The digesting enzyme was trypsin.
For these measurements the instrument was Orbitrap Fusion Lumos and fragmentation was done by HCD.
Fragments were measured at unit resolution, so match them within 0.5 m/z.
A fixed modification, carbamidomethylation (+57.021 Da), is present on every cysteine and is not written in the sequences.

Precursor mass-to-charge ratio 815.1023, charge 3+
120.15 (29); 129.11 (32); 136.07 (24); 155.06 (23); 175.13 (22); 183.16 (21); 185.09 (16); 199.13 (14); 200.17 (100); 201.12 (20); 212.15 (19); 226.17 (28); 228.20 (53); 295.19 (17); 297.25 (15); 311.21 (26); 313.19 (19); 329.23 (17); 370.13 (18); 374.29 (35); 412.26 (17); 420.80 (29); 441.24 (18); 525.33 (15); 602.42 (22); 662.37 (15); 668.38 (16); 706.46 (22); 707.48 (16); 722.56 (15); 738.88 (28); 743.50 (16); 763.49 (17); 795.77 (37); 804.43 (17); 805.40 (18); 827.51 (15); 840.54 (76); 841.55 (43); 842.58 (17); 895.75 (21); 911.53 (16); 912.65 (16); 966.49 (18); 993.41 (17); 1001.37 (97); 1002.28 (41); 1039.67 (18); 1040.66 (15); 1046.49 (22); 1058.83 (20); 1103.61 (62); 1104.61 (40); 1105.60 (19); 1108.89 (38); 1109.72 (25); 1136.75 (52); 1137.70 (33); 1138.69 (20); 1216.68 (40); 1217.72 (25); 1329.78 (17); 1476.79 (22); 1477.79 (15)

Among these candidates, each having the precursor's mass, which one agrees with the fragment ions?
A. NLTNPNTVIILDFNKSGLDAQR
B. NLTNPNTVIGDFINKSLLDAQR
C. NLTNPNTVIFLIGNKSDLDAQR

C fits best.

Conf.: secure, 99%
Fragment ions: 120.15 (imm(F)); 175.13 (y1); 200.17 (a2); 228.20 (b2); 311.21 (b3-H2O); 329.23 (b3); 374.29 (y3); 602.42 (y5); 738.88 (y13(2+)); 795.77 (y14(2+)); 804.43 (y7); 895.75 (y16(2+)); 1001.37 (y18(2+)); 1046.49 (y9); 1103.61 (y10); 1104.61 (y10 iso1); 1108.89 (y20(2+)); 1216.68 (y11); 1217.72 (y11 iso1); 1329.78 (y12); 1476.79 (y13); 1477.79 (y13 iso1)